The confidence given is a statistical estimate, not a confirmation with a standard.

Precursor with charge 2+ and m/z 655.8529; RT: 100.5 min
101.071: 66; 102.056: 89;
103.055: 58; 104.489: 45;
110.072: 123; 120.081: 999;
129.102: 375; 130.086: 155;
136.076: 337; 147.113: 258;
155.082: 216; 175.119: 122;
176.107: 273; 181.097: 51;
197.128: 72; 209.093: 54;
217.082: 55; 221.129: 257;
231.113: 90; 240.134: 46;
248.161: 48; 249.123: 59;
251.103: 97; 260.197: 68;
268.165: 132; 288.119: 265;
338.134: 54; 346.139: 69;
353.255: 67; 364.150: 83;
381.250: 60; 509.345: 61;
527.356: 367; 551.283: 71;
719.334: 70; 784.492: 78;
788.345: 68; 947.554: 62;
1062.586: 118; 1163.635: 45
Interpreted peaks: 147.113 -> y1+; 260.197 -> y2+; 527.356 -> y5+; 784.492 -> y7+; 947.554 -> y8+; 1062.586 -> y9+; 1163.635 -> y10+; 249.123 -> b2+; 364.150 -> b3+; 129.102 -> y1-H2O+; 130.086 -> y1-NH3+; 231.113 -> b2-H2O+; 346.139 -> b3-H2O+; 221.129 -> a2+; 155.082 -> int PG; 217.082 -> int TD; 268.165 -> int PGL; 381.250 -> int PGLL; 102.056 -> E immonium; 120.081 -> F immonium; 136.076 -> Y immonium
Assignment: FTDYEKPGLLK
Confidence: firm
Modified residues: none
Error: -0.4 ppm
Intensity explained: 70%
Backbone bonds with an ion: 7 of 10
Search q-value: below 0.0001
Protein: Septum site-determining protein MinD (minD, A0ABR4RAY7)
Protein positions: 272-282

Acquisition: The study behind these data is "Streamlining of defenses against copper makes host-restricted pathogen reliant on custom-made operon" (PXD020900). The sample was prepared from Bordetella bronchiseptica. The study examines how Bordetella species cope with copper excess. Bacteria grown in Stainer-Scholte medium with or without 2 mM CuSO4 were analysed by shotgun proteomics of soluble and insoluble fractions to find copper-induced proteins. Recorded for this sample: material: cells; medium: Stainer-Scholte medium. The protein sample was treated with trypsin for digestion. Spectra were acquired on Q Exactive.